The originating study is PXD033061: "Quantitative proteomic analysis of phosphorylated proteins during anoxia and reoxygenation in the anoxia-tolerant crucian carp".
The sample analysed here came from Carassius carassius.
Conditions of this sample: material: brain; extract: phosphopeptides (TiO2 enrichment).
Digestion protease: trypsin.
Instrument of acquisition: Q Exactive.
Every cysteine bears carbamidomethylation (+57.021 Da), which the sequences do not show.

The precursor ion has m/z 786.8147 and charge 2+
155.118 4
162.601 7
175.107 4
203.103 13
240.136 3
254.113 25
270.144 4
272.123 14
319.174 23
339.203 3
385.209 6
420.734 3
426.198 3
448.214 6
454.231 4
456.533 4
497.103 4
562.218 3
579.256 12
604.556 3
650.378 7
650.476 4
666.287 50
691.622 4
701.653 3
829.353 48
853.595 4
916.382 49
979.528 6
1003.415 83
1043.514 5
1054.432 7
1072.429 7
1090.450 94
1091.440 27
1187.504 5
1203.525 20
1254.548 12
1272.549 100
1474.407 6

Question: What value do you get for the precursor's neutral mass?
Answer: 1571.615 Da; that is (m/z − 1.00728) times 2.

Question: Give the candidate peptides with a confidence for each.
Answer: TTS[Phospho]LSSSYSMEGSR
How sure: 0.99

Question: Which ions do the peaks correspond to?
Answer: a2 at 175.107; b2 at 203.103; b3-H3PO4 at 272.123; y3 at 319.174; b4-H3PO4 at 385.209; y4 at 448.214; y5 at 579.256; y6 at 666.287; y7 at 829.353; y8 at 916.382; y9 at 1003.415; y10-H2O at 1072.429; y10 at 1090.450; y11 at 1203.525; y12-H3PO4 at 1272.549

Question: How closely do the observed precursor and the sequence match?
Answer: With a calculated m/z of 786.8160, the error comes to -1.7 ppm.

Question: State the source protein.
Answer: Protein NDRG2 (LOC113041674, A0A6P6J6Y2, Carassius auratus), residues 328 to 341.

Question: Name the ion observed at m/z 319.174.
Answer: m/z 319.174, ion y3, the last 3 residues (GSR), charge 1+.